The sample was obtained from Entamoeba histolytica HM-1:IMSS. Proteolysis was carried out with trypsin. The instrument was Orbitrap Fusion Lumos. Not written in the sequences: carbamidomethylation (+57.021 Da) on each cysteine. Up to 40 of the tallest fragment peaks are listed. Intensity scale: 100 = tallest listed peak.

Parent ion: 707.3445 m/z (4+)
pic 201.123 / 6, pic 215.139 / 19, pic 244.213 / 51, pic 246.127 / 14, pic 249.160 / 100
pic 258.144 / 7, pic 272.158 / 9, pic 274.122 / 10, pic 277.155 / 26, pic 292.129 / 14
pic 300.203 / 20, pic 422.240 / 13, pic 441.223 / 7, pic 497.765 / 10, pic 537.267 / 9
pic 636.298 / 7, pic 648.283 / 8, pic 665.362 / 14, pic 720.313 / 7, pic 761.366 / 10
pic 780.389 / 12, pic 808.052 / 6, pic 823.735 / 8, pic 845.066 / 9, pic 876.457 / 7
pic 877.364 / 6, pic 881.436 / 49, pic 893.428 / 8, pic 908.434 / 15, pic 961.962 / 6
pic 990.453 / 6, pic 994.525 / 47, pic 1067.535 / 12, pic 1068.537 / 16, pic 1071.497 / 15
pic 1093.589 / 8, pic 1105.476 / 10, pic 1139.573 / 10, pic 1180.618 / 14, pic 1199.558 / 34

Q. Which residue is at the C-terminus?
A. Lysine, written K.

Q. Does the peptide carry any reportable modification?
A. Yes. Modification entry: oxidation on M14.

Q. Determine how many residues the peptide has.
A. It contains 24 residues.

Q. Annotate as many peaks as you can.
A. 249.160 [a2]; 881.436 [y7]; 994.525 [y8]; 277.155 [b2]; 215.139 [int. IT]; 1180.618 [y10]; 292.129 [int. YQ]; 665.362 [y5]; 422.240 [y3]; 780.389 [y6]; 497.765 [y8++]; 537.267 [y4]; 893.428 [y15++]; 1093.589 [y9]; 441.223 [y7++]; 258.144 [y2-NH3]; 961.962 [y16++]; 808.052 [y21+++]

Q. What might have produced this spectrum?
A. LYQGVDDLHELDTM[Oxidation]SVITDKDFQK (very strong)

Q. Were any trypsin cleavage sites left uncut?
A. After K20; 1 in total.

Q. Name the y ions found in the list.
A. y3, y4, y5, y6, y7, y8, y9, y10, y15, y16 and y21.

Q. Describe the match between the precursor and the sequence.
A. The error is +2.1 ppm, given a calculated m/z of 707.3430.